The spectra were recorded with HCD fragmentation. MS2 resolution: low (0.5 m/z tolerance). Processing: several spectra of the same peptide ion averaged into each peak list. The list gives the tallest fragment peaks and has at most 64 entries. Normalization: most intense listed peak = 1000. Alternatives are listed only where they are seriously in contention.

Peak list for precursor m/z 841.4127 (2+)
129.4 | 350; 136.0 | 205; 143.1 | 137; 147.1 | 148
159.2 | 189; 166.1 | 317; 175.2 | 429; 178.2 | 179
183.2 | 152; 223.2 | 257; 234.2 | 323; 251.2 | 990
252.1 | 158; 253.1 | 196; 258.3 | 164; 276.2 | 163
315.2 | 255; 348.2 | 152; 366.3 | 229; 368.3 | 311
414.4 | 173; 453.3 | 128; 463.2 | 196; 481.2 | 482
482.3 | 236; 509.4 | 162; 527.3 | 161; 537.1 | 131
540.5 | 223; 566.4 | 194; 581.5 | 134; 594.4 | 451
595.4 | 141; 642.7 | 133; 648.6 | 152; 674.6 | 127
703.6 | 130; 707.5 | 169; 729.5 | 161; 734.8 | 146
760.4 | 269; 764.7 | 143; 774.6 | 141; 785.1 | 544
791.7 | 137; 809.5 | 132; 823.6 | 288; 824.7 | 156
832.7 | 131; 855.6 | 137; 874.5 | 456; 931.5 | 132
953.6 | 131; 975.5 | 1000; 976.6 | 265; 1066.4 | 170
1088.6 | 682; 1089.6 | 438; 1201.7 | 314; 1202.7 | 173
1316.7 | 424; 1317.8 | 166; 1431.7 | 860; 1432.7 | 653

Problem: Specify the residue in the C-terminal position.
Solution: Arginine, R.

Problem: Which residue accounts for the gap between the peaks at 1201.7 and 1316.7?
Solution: With a residue mass of 115.0, aspartate (D) matches the gap of 115.0.

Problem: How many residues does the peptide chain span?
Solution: 14 residues.

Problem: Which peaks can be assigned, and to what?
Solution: 175.2 y1, 276.2 y2, 540.5 y4, 760.4 y6, 874.5 y7, 975.5 y8, 1088.6 y9, 1201.7 y10, 1316.7 y11, 1431.7 y12, 785.1 y13^2+, 251.2 b2, 366.3 b3, 481.2 b4, 594.4 b5, 707.5 b6, 348.2 b3-H2O, 463.2 b4-H2O, 223.2 a2, 453.3 a4, 566.4 a5, 832.7 parent-H2O^2+, 595.4 b5 M+1, 976.6 y8 M+1, 1089.6 y9 M+1, 1202.7 y10 M+1, 1317.8 y11 M+1, 1432.7 y12 M+1

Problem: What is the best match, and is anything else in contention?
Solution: LHDDLLTNGYYTTR
Assignment confidence: very strong, 99%